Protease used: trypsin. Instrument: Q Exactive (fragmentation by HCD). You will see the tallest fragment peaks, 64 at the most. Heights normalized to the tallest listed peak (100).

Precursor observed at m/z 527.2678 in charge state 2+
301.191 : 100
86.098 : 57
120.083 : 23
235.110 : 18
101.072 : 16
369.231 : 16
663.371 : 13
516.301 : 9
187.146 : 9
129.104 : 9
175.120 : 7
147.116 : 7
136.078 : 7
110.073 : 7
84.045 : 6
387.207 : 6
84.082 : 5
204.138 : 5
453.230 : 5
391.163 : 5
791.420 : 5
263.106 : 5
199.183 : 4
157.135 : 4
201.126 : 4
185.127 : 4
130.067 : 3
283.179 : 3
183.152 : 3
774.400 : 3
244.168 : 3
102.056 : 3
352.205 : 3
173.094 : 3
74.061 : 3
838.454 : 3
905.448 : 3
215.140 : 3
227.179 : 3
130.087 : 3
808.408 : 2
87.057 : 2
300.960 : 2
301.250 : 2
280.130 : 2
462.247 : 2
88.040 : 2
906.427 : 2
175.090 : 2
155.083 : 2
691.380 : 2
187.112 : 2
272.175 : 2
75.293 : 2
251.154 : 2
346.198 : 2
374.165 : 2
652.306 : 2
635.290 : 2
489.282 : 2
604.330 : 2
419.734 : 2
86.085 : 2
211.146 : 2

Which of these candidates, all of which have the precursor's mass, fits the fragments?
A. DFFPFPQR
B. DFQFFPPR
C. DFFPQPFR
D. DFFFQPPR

Best fit: B
For the b and y ions, the match counts are 3 for A, 8 for B, 4 for C and 5 for D.

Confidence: 0.99
Interpreted peaks:
175.120	y1
272.175	y2
369.231	y3
516.301	y4
663.371	y5
791.420	y6
263.106	b2
391.163	b3
352.205	y3-NH3
774.400	y6-NH3
88.040	a1
235.110	a2
84.045	imm Q-NH3
101.072	imm Q
120.083	imm F